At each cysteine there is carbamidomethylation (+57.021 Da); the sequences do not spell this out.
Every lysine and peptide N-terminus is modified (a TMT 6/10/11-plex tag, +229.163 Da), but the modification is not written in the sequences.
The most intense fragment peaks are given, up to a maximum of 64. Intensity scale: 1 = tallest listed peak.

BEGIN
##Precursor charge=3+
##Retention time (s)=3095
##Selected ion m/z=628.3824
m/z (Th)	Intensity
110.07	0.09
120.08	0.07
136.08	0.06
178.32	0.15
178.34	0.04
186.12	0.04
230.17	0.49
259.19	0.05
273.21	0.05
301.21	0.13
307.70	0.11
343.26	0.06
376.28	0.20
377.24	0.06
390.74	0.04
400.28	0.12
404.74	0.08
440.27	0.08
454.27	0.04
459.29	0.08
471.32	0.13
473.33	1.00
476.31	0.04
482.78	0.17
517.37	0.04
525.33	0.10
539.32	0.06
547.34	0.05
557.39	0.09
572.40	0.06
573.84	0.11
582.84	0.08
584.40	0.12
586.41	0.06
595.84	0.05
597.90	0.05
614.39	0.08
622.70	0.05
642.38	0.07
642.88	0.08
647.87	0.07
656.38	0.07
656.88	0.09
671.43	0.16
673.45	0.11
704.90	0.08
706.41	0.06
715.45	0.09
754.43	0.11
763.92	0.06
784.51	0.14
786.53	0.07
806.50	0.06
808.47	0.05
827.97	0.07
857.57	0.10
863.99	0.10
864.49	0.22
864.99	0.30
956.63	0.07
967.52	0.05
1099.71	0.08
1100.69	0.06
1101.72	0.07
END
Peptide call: LRN(+0.98)GHVGISFVPK (90%)
Mods: deamidation on N3 | Molecular formula: C81[13C]8H145N21[15N]2O21 | Theoretical neutral mass: 1882.1194 Da | Error: +3.1 ppm | Share of listed intensity explained: 47% | Bonds covered: 10 of 12 | Measured neutral mass: 1882.125 Da | Residues whose order the peaks leave open: R2-N3, G4-H5
Labelled peaks: 376.28 [y1] | 473.33 [y2] | 572.40 [y3] | 806.50 [y5] | 343.26 [b1] | 614.39 [b3] | 307.70 [b3²⁺] | 808.47 [b5] | 404.74 [b5²⁺] | 454.27 [b6²⁺] | 482.78 [b7²⁺] | 539.32 [b8²⁺] | 582.84 [b9²⁺] | 656.38 [b10²⁺] | 754.43 [b12²⁺] | 573.84 [b9-H2O²⁺] | 647.87 [b10-NH3²⁺] | 622.70 [prec-NH3³⁺] | 110.07 [imm H] | 120.08 [imm F] | 230.17 [intact tag] | 656.88 [b10²⁺ iso1]

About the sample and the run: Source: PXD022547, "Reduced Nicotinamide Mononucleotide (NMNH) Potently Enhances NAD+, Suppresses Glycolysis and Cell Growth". The sample under study is from Homo sapiens. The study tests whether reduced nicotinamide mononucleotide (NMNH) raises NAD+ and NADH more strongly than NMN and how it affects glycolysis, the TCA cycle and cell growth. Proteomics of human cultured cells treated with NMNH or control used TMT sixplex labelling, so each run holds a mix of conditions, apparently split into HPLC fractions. Proteolysis: trypsin. Spectra were recorded on Orbitrap Fusion Lumos using HCD fragmentation.